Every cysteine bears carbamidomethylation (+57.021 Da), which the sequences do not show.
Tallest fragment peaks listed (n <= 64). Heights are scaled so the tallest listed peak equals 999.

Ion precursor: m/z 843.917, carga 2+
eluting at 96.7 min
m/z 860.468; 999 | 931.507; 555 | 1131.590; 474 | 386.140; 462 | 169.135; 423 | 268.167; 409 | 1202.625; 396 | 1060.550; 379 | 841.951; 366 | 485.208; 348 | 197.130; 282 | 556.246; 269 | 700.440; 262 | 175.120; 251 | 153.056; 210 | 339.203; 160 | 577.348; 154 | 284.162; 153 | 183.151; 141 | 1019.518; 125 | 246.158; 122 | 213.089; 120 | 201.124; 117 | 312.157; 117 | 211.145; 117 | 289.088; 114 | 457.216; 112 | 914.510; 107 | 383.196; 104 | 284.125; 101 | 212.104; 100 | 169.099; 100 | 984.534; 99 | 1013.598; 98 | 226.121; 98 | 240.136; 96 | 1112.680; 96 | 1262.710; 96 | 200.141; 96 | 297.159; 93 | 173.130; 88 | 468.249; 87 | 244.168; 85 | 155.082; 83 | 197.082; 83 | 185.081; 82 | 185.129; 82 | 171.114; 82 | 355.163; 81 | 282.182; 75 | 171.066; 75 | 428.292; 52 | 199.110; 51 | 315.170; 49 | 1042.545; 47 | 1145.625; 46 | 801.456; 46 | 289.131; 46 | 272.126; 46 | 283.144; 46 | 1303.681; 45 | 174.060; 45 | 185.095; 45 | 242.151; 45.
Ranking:
#1 (+42.01)-MDPVAAEAPGEAFLAR [99%]
Modifications: acetylation on the N-terminus; Monoisotopic mass: 1685.8083 Da; Bond coverage: 11 of 15; Protein's organism: Homo sapiens
Assignments: 155.08 PG internal; 169.10 AP internal; 169.14 PV-CO internal; 171.11 VA internal; 174.06 b1; 175.12 y1; 185.10 DP-CO internal; 185.13 LA internal; 197.13 PV internal; 213.09 DP internal; 226.12 APG internal; 242.15 VAA internal; 246.16 y2; 268.17 PVA internal; 272.13 AAE internal; 284.13 PGE internal; 289.09 b2; 312.16 DPV internal; 339.20 PVAA internal; 355.16 EAPG internal; 383.20 DPVA internal; 386.14 b3; 457.22 a4; 468.25 PVAAE internal; 485.21 b4; 556.25 b5; 577.35 y5; 860.47 y8; 931.51 y9; 1042.55 y10-H2O; 1060.55 y10; 1131.59 y11; 1202.63 y12

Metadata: Sample species: Homo sapiens. The sample: extract: multiplexed inhibitor bead enrichment, on-bead trypsin digestion; method: Q Exactive LC-MS/MS. Acquired with HCD fragmentation.